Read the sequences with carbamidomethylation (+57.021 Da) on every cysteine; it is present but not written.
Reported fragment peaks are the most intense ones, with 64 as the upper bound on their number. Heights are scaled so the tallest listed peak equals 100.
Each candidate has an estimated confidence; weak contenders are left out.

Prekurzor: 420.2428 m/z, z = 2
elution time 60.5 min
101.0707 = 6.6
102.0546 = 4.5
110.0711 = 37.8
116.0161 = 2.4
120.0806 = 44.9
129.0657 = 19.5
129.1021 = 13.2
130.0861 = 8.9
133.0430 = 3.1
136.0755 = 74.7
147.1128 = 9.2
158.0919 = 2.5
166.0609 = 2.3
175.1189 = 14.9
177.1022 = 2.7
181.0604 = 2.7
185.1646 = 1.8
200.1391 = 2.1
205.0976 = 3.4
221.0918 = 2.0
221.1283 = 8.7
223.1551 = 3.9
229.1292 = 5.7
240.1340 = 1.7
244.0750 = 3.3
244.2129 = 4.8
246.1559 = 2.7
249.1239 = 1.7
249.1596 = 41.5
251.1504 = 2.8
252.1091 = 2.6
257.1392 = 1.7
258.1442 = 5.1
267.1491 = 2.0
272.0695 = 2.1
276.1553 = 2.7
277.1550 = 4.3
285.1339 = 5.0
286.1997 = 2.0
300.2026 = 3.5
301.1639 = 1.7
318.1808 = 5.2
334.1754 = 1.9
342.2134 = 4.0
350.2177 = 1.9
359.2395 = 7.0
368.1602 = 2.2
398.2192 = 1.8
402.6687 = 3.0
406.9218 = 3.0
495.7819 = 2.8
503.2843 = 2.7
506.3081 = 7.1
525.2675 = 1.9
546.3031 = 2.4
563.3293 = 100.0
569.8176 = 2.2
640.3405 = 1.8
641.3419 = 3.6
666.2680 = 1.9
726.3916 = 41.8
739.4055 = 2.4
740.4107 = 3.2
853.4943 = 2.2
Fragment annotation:
m/z 120.0806: F immonium
m/z 136.0755: Y immonium
m/z 158.0919: y1-NH3
m/z 175.1189: y1
m/z 177.1022: int(GF-CO)
m/z 205.0976: int(GF)
m/z 221.0918: int(YG)
m/z 229.1292: y2-NH3
m/z 246.1559: y2
m/z 249.1596: a2
m/z 277.1550: b2
m/z 318.1808: int(GFL)
m/z 334.1754: b3
m/z 342.2134: y3-NH3
m/z 359.2395: y3
m/z 368.1602: int(YGF)
m/z 506.3081: y4
m/z 546.3031: y5-NH3
m/z 563.3293: y5
m/z 726.3916: y6
Assignment: LYGFLAR
Chance of being right: 99%
Formula: C41H62N10O9; Theoretical neutral mass: 838.4701 Da; Precursor error: +1.1 ppm; Intensity explained: 65%; Bonds covered: 6 of 6; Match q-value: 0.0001; Protein: 60S ribosomal protein L18, putative (EHI_079190, C4LXC8); Species: Entamoeba histolytica; Measured neutral mass: 838.471 Da; Residues the ladder does not order: none

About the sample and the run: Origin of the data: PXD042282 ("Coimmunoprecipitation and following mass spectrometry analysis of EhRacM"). This sample is of Entamoeba histolytica HM-1:IMSS origin. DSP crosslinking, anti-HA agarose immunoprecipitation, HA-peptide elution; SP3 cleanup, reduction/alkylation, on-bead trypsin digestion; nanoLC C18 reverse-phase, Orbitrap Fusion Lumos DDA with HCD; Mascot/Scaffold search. Sample conditions: strain: HM-1:IMSS; material: trophozoites; genotype: HA-EhRacM overexpression; treatment: DSP crosslinking; medium: BIS medium; extract: anti-HA co-immunoprecipitation eluate. The protein sample was treated with trypsin for digestion. Instrument | Orbitrap Fusion Lumos.